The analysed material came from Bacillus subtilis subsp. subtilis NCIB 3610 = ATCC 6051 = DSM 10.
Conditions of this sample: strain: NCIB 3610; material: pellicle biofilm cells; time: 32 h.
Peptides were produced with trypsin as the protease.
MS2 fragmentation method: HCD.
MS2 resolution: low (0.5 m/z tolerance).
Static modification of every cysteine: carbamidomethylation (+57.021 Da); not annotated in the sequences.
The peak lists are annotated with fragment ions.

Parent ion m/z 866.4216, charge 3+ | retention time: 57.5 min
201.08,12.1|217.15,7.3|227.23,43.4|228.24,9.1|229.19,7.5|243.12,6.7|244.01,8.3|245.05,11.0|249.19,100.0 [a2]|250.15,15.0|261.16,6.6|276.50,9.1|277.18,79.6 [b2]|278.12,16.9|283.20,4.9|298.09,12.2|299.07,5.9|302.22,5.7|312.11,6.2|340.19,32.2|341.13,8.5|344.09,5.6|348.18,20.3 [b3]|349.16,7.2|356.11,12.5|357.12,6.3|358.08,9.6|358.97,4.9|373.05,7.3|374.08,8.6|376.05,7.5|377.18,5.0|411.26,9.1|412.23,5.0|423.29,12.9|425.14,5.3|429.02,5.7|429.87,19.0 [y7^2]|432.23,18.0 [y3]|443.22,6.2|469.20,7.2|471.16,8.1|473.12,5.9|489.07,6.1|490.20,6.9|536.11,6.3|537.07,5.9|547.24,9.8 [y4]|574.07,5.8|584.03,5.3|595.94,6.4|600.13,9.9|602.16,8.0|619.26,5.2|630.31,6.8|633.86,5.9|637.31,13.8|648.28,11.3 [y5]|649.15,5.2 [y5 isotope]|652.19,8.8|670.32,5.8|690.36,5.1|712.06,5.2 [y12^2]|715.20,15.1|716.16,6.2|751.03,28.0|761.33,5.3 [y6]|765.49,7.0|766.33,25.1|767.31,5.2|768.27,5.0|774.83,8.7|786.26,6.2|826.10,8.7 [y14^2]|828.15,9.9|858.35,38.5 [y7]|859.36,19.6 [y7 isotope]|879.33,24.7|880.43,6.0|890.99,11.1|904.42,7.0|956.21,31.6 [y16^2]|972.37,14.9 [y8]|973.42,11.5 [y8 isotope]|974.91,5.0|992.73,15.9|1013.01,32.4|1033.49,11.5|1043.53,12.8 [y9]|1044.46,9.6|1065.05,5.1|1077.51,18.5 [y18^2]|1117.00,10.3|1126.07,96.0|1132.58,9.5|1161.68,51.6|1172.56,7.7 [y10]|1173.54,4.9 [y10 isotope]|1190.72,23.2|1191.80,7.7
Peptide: IYAPELMEDLYSEANPLTDREK (0.99)
Modified residues: none
Chemical formula: C114H177N27O40S
Monoisotopic mass: 2596.2367 Da
Matched intensity: 32%
Backbone bonds with an ion: 14 of 21
Protein: Transcriptional regulatory protein DesR (desR, O34723)
Position in protein: 122-143
Precursor neutral mass: 2596.243 Da
Stretches of unproven order: I1-Y2, E5-L6, M7-E8, D9-L10, Y11-S12, R20-K22